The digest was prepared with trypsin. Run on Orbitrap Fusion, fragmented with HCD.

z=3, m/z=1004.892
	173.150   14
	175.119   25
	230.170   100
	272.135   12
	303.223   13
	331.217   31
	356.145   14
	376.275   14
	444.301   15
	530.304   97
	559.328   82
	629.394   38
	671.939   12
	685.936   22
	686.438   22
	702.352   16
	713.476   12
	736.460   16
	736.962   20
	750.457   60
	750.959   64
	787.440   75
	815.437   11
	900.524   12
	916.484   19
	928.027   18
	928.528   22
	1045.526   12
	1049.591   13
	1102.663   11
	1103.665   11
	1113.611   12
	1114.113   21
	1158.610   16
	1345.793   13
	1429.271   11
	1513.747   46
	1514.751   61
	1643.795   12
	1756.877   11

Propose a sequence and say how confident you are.
(tmt)-TLDLDLK(tmt)LEPEEIETLGDQINR
Match confidence: 99%

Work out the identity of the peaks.
230.170,intact tag
530.304,y4+
559.328,b3+
787.440,b5+
750.959,b9++ iso1
1514.751,y13+ iso1
750.457,b9++
1513.747,y13+
629.394,b7++
331.217,b1+
175.119,y1+
686.438,b8++ iso1
685.936,b8++
928.528,b12++ iso1
1114.113,y17++ iso1
916.484,y8+
928.027,b12++
702.352,y6+
1158.610,y10+
444.301,b2+
356.145,int EPE
303.223,a1+
272.135,y2-NH3+
713.476,int LK(tmt)LE
1045.526,y9+
900.524,b6+
1113.611,y17++
815.437,y7+